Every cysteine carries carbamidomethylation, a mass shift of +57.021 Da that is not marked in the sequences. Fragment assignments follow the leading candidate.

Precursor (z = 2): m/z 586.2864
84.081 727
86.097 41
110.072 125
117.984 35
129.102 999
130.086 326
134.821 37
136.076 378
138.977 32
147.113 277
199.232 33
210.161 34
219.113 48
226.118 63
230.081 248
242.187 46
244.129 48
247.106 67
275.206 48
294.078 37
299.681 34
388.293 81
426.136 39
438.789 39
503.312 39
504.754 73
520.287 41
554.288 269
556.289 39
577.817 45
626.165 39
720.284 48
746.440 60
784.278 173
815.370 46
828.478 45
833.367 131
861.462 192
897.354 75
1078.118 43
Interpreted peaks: 84.08 is immonium K-NH3 | 86.10 is immonium L/I | 129.10 is y1-H2O | 130.09 is y1-NH3 | 136.08 is immonium Y | 147.11 is y1 | 247.11 is b2-CH4SO | 275.21 is y2 | 388.29 is y3 | 426.14 is b3 | 503.31 is y4 | 504.75 is y8++ | 554.29 is precursor-CH4SO++ | 720.28 is b6-CH4SO | 746.44 is y6 | 784.28 is b6 | 833.37 is b7-CH4SO | 861.46 is y7 | 897.35 is b7
Matches:
- YM(ox)DKDDLKK | confident
Chemical formula: C50H82N12O18S
Calculated monoisotopic mass: 1170.5591 Da
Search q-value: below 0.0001
Protein: FERMT2 (MEDL_4522, A0A8S3PYD6)
Protein positions: 132-140
Species: Mytilus edulis
Neutral mass: 1170.558 Da

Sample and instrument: Taxonomy: Mytilus edulis. Experimental condition: material: digestive gland mitochondria; extract: phosphoprotein enrichment; treatment: hypoxia-reoxygenation (10 min anoxia, 15 min reoxygenation). The protease here was trypsin. MS/MS acquired on Q Exactive.